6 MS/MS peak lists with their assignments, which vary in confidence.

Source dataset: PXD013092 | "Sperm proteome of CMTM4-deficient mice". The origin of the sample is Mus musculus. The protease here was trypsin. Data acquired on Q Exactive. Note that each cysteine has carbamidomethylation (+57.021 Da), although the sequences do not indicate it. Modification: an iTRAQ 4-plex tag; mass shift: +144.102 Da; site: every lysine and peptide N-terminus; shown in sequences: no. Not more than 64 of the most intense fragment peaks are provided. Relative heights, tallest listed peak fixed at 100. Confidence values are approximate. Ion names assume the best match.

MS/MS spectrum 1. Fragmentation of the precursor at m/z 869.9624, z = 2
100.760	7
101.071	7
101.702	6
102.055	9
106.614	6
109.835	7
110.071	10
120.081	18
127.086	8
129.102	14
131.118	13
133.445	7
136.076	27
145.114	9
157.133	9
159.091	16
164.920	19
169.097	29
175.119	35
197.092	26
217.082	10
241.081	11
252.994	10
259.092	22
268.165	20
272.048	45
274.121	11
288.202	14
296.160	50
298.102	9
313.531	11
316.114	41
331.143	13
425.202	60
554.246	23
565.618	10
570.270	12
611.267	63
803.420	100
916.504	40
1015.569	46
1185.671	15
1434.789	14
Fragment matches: nothing assigned
Candidates, best first: unassigned
Measured neutral mass: 1737.910 Da

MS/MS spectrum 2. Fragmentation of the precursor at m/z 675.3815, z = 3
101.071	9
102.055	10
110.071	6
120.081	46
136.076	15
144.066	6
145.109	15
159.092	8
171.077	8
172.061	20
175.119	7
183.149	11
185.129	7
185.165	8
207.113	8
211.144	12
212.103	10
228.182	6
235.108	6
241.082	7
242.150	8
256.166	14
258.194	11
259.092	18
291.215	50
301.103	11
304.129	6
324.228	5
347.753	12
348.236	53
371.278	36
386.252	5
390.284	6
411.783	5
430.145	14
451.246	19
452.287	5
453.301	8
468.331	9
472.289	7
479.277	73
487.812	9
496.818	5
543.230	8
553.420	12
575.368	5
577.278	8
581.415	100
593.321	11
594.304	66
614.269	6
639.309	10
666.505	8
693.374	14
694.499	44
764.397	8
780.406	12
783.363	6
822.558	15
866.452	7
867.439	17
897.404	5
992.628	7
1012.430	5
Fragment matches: nothing assigned
Candidates, best first: unknown
Measured neutral mass: 2023.123 Da

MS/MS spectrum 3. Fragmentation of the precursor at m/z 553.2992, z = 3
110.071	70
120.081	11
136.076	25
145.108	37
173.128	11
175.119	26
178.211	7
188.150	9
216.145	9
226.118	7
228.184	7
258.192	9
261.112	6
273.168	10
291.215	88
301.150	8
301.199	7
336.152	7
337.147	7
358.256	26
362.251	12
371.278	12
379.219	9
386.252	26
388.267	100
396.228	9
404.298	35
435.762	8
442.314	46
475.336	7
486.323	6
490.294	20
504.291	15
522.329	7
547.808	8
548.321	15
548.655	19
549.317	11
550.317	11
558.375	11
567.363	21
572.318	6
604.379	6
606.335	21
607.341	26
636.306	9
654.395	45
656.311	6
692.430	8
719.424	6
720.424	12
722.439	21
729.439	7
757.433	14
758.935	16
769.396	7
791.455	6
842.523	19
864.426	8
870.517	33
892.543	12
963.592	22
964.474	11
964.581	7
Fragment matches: nothing assigned
Candidates, best first: unknown
Measured neutral mass: 1656.876 Da

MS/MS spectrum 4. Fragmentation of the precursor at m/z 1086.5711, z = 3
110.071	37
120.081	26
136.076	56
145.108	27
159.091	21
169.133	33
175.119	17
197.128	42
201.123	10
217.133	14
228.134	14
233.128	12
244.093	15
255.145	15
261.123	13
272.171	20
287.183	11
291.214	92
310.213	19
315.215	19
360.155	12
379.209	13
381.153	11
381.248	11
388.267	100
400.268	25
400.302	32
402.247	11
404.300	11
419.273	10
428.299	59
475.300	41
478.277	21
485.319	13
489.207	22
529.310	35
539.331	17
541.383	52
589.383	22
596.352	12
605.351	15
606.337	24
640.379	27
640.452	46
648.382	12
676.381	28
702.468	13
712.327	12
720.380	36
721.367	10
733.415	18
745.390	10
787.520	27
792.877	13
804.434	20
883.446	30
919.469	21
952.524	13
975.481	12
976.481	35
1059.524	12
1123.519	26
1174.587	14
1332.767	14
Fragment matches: nothing assigned
Candidates, best first: unknown
Measured neutral mass: 3256.691 Da

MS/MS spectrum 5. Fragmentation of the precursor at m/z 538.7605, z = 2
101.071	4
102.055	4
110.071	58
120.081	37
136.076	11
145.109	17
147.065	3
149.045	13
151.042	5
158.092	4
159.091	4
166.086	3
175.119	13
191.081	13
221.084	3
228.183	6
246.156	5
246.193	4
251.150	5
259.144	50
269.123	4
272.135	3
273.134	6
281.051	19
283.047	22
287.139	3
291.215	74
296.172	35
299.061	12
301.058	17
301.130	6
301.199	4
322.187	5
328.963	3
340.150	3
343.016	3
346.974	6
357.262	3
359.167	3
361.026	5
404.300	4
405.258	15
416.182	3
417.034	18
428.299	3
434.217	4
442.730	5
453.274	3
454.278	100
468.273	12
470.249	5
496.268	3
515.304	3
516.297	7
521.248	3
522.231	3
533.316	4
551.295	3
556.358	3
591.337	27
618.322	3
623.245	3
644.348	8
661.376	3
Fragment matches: nothing assigned
Candidates, best first: none found
Measured neutral mass: 1075.506 Da

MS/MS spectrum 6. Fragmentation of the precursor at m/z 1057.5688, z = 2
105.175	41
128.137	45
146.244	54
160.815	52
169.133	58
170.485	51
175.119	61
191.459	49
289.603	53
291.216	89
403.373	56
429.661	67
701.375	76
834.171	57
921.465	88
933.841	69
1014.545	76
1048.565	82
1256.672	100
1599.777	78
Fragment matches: nothing assigned
Candidates, best first: no confident match
Measured neutral mass: 2113.123 Da